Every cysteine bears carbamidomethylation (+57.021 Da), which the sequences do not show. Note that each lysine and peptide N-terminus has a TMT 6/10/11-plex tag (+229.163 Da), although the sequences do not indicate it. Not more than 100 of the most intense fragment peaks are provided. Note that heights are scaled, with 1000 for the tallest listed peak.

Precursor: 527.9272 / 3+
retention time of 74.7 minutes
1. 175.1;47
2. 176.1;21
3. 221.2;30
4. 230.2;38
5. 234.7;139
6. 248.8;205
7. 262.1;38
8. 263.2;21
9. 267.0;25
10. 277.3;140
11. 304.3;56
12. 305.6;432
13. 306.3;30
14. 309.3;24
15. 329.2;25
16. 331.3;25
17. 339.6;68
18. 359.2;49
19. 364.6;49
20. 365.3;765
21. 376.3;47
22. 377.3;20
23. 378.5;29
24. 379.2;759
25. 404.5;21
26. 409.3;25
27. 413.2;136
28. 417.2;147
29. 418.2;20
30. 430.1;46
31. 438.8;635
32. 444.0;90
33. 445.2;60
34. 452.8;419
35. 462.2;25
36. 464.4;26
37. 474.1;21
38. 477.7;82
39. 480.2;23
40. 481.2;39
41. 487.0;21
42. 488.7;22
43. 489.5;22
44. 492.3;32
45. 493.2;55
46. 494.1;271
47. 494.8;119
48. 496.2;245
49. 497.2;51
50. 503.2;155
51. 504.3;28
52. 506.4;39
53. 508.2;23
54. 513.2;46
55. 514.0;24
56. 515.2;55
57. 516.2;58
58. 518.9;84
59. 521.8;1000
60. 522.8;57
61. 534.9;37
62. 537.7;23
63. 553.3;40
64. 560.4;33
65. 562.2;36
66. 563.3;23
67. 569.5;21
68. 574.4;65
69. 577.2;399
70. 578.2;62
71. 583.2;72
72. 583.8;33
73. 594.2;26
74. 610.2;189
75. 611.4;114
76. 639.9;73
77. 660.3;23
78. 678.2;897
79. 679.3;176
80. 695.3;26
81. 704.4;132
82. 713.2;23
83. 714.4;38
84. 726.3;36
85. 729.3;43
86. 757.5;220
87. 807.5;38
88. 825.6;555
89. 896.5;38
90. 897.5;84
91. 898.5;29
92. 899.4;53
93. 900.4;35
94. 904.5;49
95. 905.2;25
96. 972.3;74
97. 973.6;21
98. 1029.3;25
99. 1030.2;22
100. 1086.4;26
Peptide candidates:
#1 EHGGFFTCLER (prob. 0.99)
PTMs: only the fixed ones
Calculated mass: 1580.7609 Da
Bonds covered: 9 of 10
Protein: N-acylglucosamine 2-epimerase (PAPYR_3440, A0ABQ8UMJ9)
Position in protein: 45-55
Species: Paratrimastix pyriformis
Neutral mass: 1580.760 Da
Matched peaks: 521.8 (prec-H2O^3), 678.2 (y5), 379.2 (b5^2), 305.6 (b4^2), 452.8 (b6^2), 577.2 (y4), 494.1 (b7-H2O^2), 496.2 (b2), 757.5 (b5), 248.8 (b2^2), 610.2 (b4), 679.3 (y5+i), 503.2 (b7^2), 417.2 (y3), 277.3 (b3^2), 413.2 (y6^2), 704.4 (b10^2), 444.0 (b6-H2O^2), 477.7 (y7-H2O^2), 972.3 (y7), 583.2 (b8^2), 339.6 (y5^2), 578.2 (y4+i), 515.2 (y8^2), 497.2 (b2+i), 359.2 (b1), 175.1 (y1), 553.3 (b3), 1086.4 (y9), 418.2 (y3+i)

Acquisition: Source species: Paratrimastix pyriformis. The sample was digested using trypsin. Acquisition details: instrument Orbitrap Fusion, fragmentation CID. Fragment masses are of low resolution, good to about 0.5 m/z.